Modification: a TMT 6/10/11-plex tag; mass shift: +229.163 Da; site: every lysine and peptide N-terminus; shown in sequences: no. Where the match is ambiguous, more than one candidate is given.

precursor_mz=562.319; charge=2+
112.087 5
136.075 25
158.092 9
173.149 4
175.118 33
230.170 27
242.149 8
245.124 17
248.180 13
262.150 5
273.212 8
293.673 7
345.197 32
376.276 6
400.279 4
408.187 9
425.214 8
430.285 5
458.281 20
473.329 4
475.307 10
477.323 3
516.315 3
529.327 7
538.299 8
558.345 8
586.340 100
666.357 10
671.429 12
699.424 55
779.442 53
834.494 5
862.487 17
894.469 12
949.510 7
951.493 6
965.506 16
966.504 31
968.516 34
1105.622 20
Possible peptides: {"DLQIYSR": 0.99}
PTMs: only the fixed ones
Monoisotopic mass: 1122.6236 Da
Cleavages seen: 6 of 6
Observed mass: 1122.623 Da
Order not fixed by the main ion series: none
Fragment matches:
112.087 → imm(R-NH3)
136.075 → imm(Y)
158.092 → y1-NH3
175.118 → y1
230.170 → intact tag
242.149 → LQ internal
245.124 → y2-NH3
262.150 → y2
345.197 → b1
408.187 → y3-NH3
425.214 → y3
430.285 → a2
458.281 → b2
538.299 → y4
558.345 → a3
586.340 → b3
666.357 → y5
671.429 → a4
699.424 → b4
779.442 → y6
834.494 → a5
862.487 → b5
949.510 → b6

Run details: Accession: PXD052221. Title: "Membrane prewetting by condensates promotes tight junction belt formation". The biological material was derived from Canis lupus familiaris. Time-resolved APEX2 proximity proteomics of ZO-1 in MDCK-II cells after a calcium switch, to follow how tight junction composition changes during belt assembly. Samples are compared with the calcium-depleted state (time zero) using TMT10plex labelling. Experimental condition: strain: MDCK-II. Proteins were cut into peptides with trypsin. These spectra were measured on Orbitrap Fusion Lumos.